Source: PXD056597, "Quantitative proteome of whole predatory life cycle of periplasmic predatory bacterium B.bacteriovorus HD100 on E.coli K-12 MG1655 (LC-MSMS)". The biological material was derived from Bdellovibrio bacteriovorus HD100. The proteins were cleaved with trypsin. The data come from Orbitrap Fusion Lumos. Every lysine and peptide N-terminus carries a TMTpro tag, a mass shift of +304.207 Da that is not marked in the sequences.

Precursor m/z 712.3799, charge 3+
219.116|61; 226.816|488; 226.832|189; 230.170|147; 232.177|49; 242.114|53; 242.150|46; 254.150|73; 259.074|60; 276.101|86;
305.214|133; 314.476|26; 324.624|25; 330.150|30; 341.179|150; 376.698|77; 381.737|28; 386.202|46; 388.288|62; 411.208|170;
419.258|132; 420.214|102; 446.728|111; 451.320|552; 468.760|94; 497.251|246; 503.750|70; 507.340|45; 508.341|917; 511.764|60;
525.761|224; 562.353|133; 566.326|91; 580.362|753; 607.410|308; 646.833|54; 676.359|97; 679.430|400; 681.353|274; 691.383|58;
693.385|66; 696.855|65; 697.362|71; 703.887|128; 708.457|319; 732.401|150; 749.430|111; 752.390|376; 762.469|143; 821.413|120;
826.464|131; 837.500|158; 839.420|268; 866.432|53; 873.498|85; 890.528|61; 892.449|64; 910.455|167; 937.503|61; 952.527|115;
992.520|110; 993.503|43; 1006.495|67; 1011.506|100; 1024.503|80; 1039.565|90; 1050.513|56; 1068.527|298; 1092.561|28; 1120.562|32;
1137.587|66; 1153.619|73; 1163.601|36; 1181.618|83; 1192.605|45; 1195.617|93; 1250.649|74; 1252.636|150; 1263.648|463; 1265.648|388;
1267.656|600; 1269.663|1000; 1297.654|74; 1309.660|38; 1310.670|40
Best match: NFDASATGLQM(+15.99)VEK
Confidence: high
Molecular formula: C80[13C]14H153N19[15N]4O30S
Explained intensity: 35%
Bonds covered: 13 of 13
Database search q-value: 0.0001
Protein: NADH dehydrogenase I chain M (nuoM, Q6MGN7)
Position in protein: 47-60
Taxon: Bdellovibrio bacteriovorus
Order not fixed by the main ion series: none
Ion assignments:
- intact tag, 305.21
- b1, 419.26
- y1, 451.32
- y5-H2O++, 468.76
- y2-H2O, 562.35
- b2, 566.33
- y2, 580.36
- y3, 679.43
- b3, 681.35
- b4, 752.39
- y4-CH4SO, 762.47
- b5-H2O, 821.41
- y4, 826.46
- b5, 839.42
- y5-CH4SO, 890.53
- b6-H2O, 892.45
- b6, 910.46
- y5-NH3, 937.50
- b7-H2O, 993.50
- b7, 1011.51
- b8-H2O, 1050.51
- b8, 1068.53
- a9, 1153.62
- b9-H2O, 1163.60
- b9, 1181.62
- b10, 1309.66
- b10 isotope, 1310.67